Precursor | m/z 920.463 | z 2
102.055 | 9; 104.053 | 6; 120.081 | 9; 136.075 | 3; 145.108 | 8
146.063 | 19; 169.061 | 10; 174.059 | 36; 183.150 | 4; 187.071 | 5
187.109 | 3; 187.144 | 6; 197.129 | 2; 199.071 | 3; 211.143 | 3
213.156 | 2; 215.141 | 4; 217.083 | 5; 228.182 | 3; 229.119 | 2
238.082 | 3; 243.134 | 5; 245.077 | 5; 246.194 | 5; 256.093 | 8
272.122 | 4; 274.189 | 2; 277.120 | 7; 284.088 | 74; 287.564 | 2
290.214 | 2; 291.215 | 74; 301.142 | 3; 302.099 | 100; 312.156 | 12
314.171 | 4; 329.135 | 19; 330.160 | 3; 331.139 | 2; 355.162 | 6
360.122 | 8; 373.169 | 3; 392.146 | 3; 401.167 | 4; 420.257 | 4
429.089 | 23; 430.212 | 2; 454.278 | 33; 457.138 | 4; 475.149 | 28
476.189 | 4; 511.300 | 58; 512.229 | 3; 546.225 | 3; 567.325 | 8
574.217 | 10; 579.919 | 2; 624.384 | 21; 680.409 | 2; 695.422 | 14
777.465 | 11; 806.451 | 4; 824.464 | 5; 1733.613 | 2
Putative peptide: [+144.1021]-DPEFPAC[+57.0215]PSALGYK[+144.1021] (90%)
Explained intensity: 30%; Backbone bonds with an ion: 5 of 13; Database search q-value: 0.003
Identified fragments:
291.215: y1+
454.278: y2+
511.300: y3+
624.384: y4+
695.422: y5+
274.189: y1-NH3+
102.055: Imm-E
120.081: Imm-F
136.075: Imm-Y

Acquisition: Biological source: Homo sapiens. The sample: strain: HCT116; material: cells; health: colorectal cancer; itraq mix: metastatic clone (116, 117) vs non-metastatic parent clone (114, 115). The digest was prepared with trypsin. The experiment used LTQ Orbitrap Velos as its mass spectrometer.